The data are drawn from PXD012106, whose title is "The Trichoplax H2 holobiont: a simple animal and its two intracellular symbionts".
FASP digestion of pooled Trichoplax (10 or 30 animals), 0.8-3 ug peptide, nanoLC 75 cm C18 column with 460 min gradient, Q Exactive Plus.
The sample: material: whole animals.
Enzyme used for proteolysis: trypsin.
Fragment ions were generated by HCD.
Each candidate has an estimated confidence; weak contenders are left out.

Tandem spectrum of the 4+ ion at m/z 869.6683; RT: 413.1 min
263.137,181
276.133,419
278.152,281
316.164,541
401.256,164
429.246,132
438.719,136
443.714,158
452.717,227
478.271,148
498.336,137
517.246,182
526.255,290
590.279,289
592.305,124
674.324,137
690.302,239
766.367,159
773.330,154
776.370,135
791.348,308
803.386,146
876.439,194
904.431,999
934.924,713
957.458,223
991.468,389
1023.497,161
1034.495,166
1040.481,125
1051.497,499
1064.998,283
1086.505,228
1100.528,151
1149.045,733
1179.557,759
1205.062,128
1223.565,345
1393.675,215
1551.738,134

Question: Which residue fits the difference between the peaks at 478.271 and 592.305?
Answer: The gap comes to 114.034. The residue that fits is asparagine (N), residue mass 114.043.

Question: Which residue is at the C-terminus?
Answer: It is lysine (K).

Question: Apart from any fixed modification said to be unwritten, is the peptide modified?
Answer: Yes, this peptide has carbamidomethylation on C3.

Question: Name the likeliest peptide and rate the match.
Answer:
* FRC[Carbamidomethyl]PETLFQPAFIGMESAGIHETTYNSIMK (confidence 0.99)

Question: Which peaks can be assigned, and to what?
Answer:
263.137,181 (unknown)
276.133,419 (internal FQ)
278.152,281 (y2)
316.164,541 (internal PAF)
401.256,164 (unknown)
429.246,132 (internal PAFI)
438.719,136 (unknown)
443.714,158 (b7-18^2)
452.717,227 (b7^2)
478.271,148 (y4)
498.336,137 (unknown)
517.246,182 (b8-18^2)
526.255,290 (b8^2)
590.279,289 (b9^2)
592.305,124 (y5)
674.324,137 (b11^2)
690.302,239 (b5)
766.367,159 (y21^3)
773.330,154 (b6-18)
776.370,135 (y14^2)
791.348,308 (b6)
803.386,146 (unknown)
876.439,194 (a7)
904.431,999 (b7)
934.924,713 (y17^2)
957.458,223 (y8)
991.468,389 (y18^2)
1023.497,161 (a8)
1034.495,166 (unknown)
1040.481,125 (unknown)
1051.497,499 (b8)
1064.998,283 (y19^2)
1086.505,228 (y9)
1100.528,151 (y20^2)
1149.045,733 (y21^2)
1179.557,759 (b9)
1205.062,128 (unknown)
1223.565,345 (y10)
1393.675,215 (y12)
1551.738,134 (y14)